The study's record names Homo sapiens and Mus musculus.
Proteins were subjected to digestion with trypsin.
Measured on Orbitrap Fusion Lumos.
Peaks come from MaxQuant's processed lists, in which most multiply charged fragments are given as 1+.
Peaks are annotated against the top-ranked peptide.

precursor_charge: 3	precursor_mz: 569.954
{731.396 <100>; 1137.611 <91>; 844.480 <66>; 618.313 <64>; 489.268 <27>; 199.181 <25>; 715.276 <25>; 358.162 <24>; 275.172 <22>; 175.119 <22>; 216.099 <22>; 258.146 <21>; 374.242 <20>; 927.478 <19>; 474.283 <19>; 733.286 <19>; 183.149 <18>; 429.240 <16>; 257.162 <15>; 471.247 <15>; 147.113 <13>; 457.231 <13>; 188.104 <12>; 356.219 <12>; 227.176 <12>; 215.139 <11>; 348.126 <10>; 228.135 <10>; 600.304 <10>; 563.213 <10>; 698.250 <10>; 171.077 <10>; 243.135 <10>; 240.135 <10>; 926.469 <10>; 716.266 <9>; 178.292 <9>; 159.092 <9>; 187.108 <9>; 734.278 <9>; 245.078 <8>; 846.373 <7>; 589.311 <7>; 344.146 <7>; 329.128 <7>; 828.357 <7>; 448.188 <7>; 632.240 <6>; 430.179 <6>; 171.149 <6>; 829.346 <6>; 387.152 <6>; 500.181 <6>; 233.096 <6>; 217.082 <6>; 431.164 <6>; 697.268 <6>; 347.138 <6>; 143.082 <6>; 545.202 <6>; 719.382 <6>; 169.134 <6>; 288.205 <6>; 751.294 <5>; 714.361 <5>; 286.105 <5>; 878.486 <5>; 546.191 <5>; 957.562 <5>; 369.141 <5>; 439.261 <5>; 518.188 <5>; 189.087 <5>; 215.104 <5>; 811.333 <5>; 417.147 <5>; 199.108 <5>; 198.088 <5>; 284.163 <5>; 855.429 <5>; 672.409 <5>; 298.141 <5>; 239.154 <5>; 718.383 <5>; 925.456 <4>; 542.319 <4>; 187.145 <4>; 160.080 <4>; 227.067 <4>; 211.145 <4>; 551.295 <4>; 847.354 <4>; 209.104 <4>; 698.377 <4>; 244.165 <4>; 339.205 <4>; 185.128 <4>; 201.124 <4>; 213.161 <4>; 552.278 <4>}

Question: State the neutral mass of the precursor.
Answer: By the relation M = (m/z − 1.00728) × 3, M is 1706.840 Da.

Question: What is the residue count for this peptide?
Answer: It has 15 residues.

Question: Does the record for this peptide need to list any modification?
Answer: No reportable modification.

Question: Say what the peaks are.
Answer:
y1 147.11
internal ST-H2O 171.08
internal DV-CO 187.11
internal TI-CO 187.15
a2 188.10
internal ST 189.09
b2-H2O 198.09
internal IL-CO 199.18
internal DV 215.10
internal TI 215.14
b2 216.10
internal TD 217.08
internal ED-H2O 227.07
internal IL 227.18
internal VQ 228.14
internal TM 233.10
internal LE 243.14
internal ED 245.08
y2-H2O 257.16
y2-NH3 258.15
y2 275.17
b3-H2O 329.13
internal EDV 344.15
b3 347.14
internal MTD 348.13
internal LLE 356.22
internal LED 358.16
y3 374.24
b4-H2O 430.18
b4-NH3 431.16
b4 448.19
internal LEDV 457.23
internal LLED 471.25
y4 489.27
b5-H2O 545.20
b5-NH3 546.19
b5 563.21
y5-H2O 600.30
y5 618.31
b6-H2O 632.24
y6 731.40
b7-H2O 733.29
b7 751.29
y7 844.48
b8-H2O 846.37
b8-NH3 847.35
y8 957.56

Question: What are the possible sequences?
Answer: NTMTDSTILLEDVQK - 0.99

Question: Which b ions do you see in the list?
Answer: b2, b3, b4, b5 and b7.

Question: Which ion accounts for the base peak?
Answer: Ion: y6. m/z: 731.396. Corresponds to the last 6 residues (LEDVQK), charge 1+.

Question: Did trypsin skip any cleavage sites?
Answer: Zero.

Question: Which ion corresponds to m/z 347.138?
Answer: The signal at m/z 347.138 is annotated b3: the first 3 residues (NTM), charge 1+.